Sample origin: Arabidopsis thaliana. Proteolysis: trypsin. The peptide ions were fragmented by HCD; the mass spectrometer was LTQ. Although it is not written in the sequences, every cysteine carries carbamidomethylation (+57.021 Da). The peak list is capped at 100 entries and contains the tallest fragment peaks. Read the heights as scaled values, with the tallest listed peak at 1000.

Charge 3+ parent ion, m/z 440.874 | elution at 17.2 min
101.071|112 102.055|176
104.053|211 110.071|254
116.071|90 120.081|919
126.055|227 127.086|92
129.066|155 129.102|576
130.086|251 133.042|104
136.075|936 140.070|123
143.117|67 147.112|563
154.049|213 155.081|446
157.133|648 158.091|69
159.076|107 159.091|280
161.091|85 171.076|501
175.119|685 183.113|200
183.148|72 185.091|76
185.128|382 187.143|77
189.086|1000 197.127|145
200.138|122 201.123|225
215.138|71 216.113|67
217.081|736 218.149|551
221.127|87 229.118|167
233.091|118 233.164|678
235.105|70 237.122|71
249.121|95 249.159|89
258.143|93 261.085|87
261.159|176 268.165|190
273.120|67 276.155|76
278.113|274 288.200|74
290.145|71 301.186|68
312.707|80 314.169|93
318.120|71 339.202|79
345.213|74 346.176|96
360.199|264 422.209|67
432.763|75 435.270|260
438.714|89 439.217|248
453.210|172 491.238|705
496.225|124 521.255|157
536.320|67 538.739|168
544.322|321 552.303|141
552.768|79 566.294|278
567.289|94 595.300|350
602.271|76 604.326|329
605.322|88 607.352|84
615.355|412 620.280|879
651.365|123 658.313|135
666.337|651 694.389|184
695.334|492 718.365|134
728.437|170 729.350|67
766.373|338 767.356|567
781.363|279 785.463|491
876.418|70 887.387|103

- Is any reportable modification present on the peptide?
  No, there is none to report.

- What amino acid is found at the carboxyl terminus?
  Lysine, K.

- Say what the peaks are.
  147.11 (y1); 218.15 (y2); 521.26 (y5); 658.31 (y6); 729.35 (y7); 876.42 (y8); 438.71 (y8^2+); 496.23 (y9^2+); 552.77 (y10^2+); 217.08 (b2); 129.10 (y1-H2O); 130.09 (y1-NH3); 200.14 (y2-H2O); 201.12 (y2-NH3); 189.09 (a2); 102.06 (E immonium); 110.07 (H immonium); 120.08 (F immonium)

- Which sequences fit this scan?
  SELDFAHTSDAK, firm
Looks chimeric with: TDACFIR (2+, m/z 441.71): 175.12 (y1); 288.20 (y2); 435.27 (y3); 595.30 (y4); 666.34 (y5); 781.36 (y6)